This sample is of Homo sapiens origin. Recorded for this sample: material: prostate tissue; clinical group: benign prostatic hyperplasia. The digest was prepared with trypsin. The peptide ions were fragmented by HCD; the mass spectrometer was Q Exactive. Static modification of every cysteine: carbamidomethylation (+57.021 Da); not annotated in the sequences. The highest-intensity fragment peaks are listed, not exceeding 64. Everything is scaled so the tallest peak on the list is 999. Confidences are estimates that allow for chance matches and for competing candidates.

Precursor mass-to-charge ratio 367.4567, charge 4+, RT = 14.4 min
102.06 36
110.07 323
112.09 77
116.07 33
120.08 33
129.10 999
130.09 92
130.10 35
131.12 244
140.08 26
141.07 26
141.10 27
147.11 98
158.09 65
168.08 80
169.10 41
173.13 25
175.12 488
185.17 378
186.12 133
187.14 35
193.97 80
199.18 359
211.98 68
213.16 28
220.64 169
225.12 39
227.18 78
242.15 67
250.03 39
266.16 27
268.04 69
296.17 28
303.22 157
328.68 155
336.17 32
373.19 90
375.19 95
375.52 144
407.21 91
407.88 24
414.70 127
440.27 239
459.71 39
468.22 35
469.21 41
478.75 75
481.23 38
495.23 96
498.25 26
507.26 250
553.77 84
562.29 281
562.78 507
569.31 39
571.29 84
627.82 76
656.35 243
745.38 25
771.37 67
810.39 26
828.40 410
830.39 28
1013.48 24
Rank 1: VLLQGKGDSEHKR (confidence 0.99)
Modified residues: none | Formula: C62H107N21O20 | Monoisotopic mass: 1465.8001 Da | Mass error: -1.7 ppm | Backbone bonds with an ion: 11 of 12 | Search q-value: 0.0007 | Source protein: Myosin-9 (MYH9, P35579) | Taxon: Homo sapiens | Precursor neutral mass: 1465.798 Da | Stretches of unproven order: V1-L2
Annotated peaks: y10-NH3++ 562.78 | y1 175.12 | y7 828.40 | a2 185.17 | int. LL-CO 199.18 | imm H 110.07 | y10-H2O++ 562.29 | y9++ 507.26 | y5 656.35 | y3 440.27 | y3++ 220.64 | y2 303.22 | y5++ 328.68 | int. GK 186.12 | y7++ 414.70 | y10++ 571.29 | int. LL 227.18 | imm R-NH3 112.09 | y11++ 627.82 | y8++ 478.75 | y6 771.37 | int. LQ 242.15 | y1-NH3 158.09 | y4 569.31 | imm E 102.06 | b2 213.16 | int. HK 266.16 | y7-H2O 810.39 | y9-H2O++ 498.25